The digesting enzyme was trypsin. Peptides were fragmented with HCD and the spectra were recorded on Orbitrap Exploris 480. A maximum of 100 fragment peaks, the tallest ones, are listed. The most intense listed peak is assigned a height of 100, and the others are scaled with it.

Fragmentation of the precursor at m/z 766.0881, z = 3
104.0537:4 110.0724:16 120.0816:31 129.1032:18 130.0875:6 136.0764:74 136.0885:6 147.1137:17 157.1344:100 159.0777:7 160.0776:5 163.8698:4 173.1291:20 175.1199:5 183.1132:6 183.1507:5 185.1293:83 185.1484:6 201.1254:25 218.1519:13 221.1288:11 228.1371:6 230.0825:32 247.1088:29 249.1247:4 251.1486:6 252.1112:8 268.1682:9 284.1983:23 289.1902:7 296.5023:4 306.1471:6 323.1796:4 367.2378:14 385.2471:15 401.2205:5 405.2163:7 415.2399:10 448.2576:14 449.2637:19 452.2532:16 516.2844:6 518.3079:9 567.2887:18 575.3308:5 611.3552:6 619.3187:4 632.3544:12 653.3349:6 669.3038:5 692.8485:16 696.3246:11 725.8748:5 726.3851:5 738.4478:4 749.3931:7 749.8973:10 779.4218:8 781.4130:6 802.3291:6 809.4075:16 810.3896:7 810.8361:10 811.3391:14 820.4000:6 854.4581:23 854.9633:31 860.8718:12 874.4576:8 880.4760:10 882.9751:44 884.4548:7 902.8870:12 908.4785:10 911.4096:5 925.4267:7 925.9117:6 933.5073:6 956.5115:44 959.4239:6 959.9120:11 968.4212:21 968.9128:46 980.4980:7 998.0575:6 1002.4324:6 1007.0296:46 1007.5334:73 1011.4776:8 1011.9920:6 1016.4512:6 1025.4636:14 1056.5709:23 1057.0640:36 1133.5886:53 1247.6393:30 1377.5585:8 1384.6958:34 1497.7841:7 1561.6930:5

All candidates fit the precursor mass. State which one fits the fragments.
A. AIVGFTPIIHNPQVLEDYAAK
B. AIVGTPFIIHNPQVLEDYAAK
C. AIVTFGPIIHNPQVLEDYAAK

The answer is AIVTFGPIIHNPQVLEDYAAK, option C.

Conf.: firm
Peak assignments: 147.1137 [y1], 218.1519 [y2], 289.1902 [y3], 452.2532 [y4], 567.2887 [y5], 696.3246 [y6], 809.4075 [y7], 908.4785 [y8], 1133.5886 [y10], 1247.6393 [y11], 1384.6958 [y12], 692.8485 [y12++], 1497.7841 [y13], 749.3931 [y13++], 854.4581 [y15++], 882.9751 [y16++], 956.5115 [y17++], 1007.0296 [y18++], 1056.5709 [y19++], 185.1293 [b2], 284.1983 [b3], 385.2471 [b4], 129.1032 [y1-H2O], 130.0875 [y1-NH3], 201.1254 [y2-NH3], 874.4576 [y16-NH3++], 367.2378 [b4-H2O], 157.1344 [a2], 221.1288 [int. TF-CO], 228.1371 [int. QV], 249.1247 [int. TF], 252.1112 [int. HN], 268.1682 [int. GPI], 306.1471 [int. TFG], 405.2163 [int. VTFG], 415.2399 [int. FGPI], 575.3308 [int. PIIHN], 110.0724 [immonium H], 120.0816 [immonium F], 136.0764 [immonium Y], 749.8973 [y13++ M+1], 854.9633 [y15++ M+1], 1007.5334 [y18++ M+1], 1057.0640 [y19++ M+1]